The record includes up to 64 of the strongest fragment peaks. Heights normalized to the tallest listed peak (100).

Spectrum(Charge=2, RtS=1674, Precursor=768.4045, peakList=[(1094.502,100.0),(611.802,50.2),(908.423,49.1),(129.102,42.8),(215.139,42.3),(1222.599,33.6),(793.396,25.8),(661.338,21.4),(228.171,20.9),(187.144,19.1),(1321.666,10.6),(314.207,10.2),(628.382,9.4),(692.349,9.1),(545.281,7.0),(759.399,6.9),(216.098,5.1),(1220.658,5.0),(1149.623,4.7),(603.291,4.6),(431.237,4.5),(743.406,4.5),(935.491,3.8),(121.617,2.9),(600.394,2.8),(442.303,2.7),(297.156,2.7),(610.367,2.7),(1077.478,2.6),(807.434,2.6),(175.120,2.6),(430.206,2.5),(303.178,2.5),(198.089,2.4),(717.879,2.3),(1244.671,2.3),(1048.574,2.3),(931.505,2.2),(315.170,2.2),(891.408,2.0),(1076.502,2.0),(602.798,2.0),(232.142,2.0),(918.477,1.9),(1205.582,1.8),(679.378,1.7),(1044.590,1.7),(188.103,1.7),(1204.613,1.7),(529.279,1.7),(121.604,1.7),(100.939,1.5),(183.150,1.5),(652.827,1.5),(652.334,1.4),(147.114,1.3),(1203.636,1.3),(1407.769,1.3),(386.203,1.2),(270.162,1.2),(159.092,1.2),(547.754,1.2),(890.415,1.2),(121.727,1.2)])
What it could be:
1. TLVKWDTFNGAAGR (99%)
Mods: none
Monoisotopic mass: 1534.7892 Da
Matched intensity: 81%
Protein: Endothelin-converting enzyme 1 (Celly_1578, F0RA58)
Order not fixed by the main ion series: G10-A11
Peak labels: 175.120 -> y1 | 232.142 -> y2 | 303.178 -> y3 | 431.237 -> y5 | 545.281 -> y6 | 692.349 -> y7 | 793.396 -> y8 | 908.423 -> y9 | 1094.502 -> y10 | 547.754 -> y10(2+) | 1222.599 -> y11 | 611.802 -> y11(2+) | 1321.666 -> y12 | 661.338 -> y12(2+) | 717.879 -> y13(2+) | 215.139 -> b2 | 314.207 -> b3 | 442.303 -> b4 | 628.382 -> b5 | 743.406 -> b6 | 890.415 -> y9-H2O | 1077.478 -> y10-NH3 | 1205.582 -> y11-NH3 | 602.798 -> y11-H2O(2+) | 603.291 -> y11-NH3(2+) | 652.334 -> y12-H2O(2+) | 610.367 -> b5-H2O | 187.144 -> a2 | 759.399 -> precursor-H2O(2+) | 228.171 -> int(VK) | 430.206 -> int(KWD) | 529.279 -> int(VKWD) | 159.092 -> imm(W)

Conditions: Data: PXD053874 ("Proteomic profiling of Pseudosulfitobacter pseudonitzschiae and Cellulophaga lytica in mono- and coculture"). Species listed for the study: Cellulophaga lytica and Pseudosulfitobacter pseudonitzschiae. Sample conditions: material: cells from agar colonies; medium: RMAR agar (1.2% agar). Protein digestion was performed with trypsin. Fragmentation: HCD; instrument: Orbitrap Exploris 480.